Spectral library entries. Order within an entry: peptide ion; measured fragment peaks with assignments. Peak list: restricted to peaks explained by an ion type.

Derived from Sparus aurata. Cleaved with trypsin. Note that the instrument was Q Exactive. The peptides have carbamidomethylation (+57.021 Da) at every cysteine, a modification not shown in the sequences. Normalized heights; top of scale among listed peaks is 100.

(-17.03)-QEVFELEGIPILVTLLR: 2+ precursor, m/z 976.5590
175.12(7)(y1+)  197.13(2)(int TL-H2O)  215.14(2)(int TL)  219.15(2)(int VF-CO)  243.13(3)(int EL)  247.14(4)(int VF)  249.12(2)(int FE-CO)  277.12(38)(int FE)  300.16(4)(int LEG)  312.15(4)(a3+)
324.23(3)(int IPI)  340.15(18)(b3+)  376.19(8)(int EVF)  390.20(7)(int FEL)  423.30(2)(int PILV)  459.22(10)(a4+)  487.22(26)(b4+)  502.34(7)(y4+)  519.25(3)(int FELE)  598.25(2)(b5-H2O+)
601.40(3)(y5+)  616.26(24)(b5+)  714.49(3)(y6+)  729.34(8)(b6+)  858.39(2)(b7+)  924.62(100)(y8+)  1094.73(33)(y10+)  1223.77(27)(y11+)  1336.85(17)(y12+)  1465.90(4)(y13+)
Certainty: 0.99

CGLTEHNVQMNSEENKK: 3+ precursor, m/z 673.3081
147.11(58)(y1+)  218.06(43)(b2+)  331.14(67)(b3+)  351.18(28)(int HNV)  389.25(28)(y3+)  406.67(73)(b7++)  729.34(38)(y12++)  734.37(64)(y6+)  795.31(33)(b7-NH3+)  848.41(73)(y7+)
979.45(100)(y8+)  1039.47(35)(b9+)  1090.48(52)(y9-NH3+)
Certainty: 0.99

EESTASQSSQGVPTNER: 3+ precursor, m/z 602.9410
159.08(3)(int AS)  175.12(11)(y1+)  198.09(4)(int SQ-H2O)  216.10(7)(int SQ)  231.10(5)(a2+)  241.08(10)(b2-H2O+)  259.09(3)(b2+)  308.65(16)(y5++)  328.11(3)(b3-H2O+)  418.20(4)(y3+)
442.19(4)(int PTNE)  500.20(4)(b5-H2O+)  519.25(6)(y4+)  587.23(3)(b6-H2O+)  616.30(100)(y5+)  715.37(5)(y6+)  733.30(4)(b7+)  772.39(23)(y7+)  900.45(4)(y8+)
Certainty: 0.99

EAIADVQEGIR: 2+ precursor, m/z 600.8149
84.04(6)(immonium E-H2O)  86.10(100)(immonium L/I)  157.13(9)(int AI-CO)  173.09(27)(a2+)  175.12(16)(y1+)  183.08(17)(b2-H2O+)  185.13(4)(int AI)  201.09(42)(b2+)  296.16(19)(b3-H2O+)  300.16(16)(int IAD)
314.17(10)(b3+)  345.22(17)(y3+)  474.27(16)(y4+)  585.30(6)(y5-NH3+)  701.39(35)(y6+)  816.42(53)(y7+)  887.46(61)(y8+)  1000.54(9)(y9+)
Certainty: 0.99

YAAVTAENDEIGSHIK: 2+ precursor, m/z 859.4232
129.10(46)(y1-H2O+)  136.07(32)(immonium Y)  147.11(18)(y1+)  201.09(13)(int AE)  207.11(24)(a2+)  235.11(93)(b2+)  306.14(100)(b3+)  541.31(36)(y5+)  654.39(16)(y6+)  1012.50(19)(y9+)
1141.54(19)(y10+)  1212.58(31)(y11+)  1313.63(55)(y12+)
Certainty: 0.99